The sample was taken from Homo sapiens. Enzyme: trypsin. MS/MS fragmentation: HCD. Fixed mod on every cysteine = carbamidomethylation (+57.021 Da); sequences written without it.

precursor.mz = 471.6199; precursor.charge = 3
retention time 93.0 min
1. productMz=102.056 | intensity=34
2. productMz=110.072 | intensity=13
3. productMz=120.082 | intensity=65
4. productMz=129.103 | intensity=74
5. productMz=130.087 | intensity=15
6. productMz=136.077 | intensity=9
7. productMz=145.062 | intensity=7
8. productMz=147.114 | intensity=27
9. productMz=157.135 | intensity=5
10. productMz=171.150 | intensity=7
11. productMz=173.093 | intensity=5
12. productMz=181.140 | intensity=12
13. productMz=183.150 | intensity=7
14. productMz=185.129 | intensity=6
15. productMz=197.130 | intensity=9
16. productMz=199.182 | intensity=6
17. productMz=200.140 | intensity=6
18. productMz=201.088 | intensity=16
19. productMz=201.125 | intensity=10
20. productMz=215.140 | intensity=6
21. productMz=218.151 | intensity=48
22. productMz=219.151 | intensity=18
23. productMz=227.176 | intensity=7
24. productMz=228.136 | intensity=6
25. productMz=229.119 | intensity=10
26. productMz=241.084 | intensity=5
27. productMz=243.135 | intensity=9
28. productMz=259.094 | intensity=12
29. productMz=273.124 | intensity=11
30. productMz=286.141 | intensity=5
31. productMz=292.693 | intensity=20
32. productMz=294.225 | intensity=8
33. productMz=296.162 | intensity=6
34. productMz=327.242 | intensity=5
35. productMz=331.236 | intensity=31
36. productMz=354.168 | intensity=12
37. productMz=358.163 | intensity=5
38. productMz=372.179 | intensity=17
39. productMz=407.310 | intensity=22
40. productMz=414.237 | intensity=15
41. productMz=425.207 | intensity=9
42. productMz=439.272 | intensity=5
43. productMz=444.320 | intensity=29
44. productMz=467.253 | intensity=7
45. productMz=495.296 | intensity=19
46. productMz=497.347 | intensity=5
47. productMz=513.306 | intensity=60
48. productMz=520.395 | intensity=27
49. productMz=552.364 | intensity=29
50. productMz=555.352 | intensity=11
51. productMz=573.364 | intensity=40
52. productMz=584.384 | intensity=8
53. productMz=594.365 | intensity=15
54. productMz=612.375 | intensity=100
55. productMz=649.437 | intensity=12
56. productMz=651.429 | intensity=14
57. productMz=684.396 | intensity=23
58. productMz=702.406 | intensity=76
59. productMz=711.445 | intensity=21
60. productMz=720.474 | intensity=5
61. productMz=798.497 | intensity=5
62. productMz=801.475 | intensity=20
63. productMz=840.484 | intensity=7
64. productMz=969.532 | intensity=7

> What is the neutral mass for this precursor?
By the relation M = (m/z − 1.00728) × 3, M is 1411.838 Da.

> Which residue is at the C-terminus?
The residue is lysine (K).

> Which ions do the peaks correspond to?
147.114 (y1) | 218.151 (y2) | 331.236 (y3) | 444.320 (y4) | 573.364 (y5) | 702.406 (y6) | 801.475 (y7) | 286.141 (b3) | 414.237 (b4) | 513.306 (b5) | 612.375 (b6) | 711.445 (b7) | 840.484 (b8) | 969.532 (b9) | 129.103 (y1-18) | 130.087 (y1-17) | 200.140 (y2-18) | 201.125 (y2-17) | 555.352 (y5-18) | 684.396 (y6-18) | 495.296 (b5-18) | 594.365 (b6-18) | 145.062 (a2) | 584.384 (a6) | 157.135 (internal LA-28) | 185.129 (internal LA) | 199.182 (internal LL-28) | 215.140 (internal EL-28) | 227.176 (internal LL) | 229.119 (internal VE) | 241.084 (internal EE-18) | 243.135 (internal EL) | 259.094 (internal EE) | 327.242 (internal KVV) | 354.168 (internal EEL-18) | 358.163 (internal VEE) | 372.179 (internal EEL) | 102.056 (imm E)

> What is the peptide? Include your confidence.
N(+0.98)GLKVVVEELLAK (prob. 99%)

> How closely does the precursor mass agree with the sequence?
The theoretical value, m/z 471.6168, yields a relative error of +6.5 ppm.

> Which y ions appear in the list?
y1, y2, y3, y4, y5, y6 and y7.

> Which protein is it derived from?
Serine/threonine-protein phosphatase 6 regulatory ankyrin repeat subunit B (ANKRD44, Q8N8A2), residues 952 to 964.

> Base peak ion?
The identity of the m/z 612.375 peak is b6: the first 6 residues (NGLKVV), charge 1+.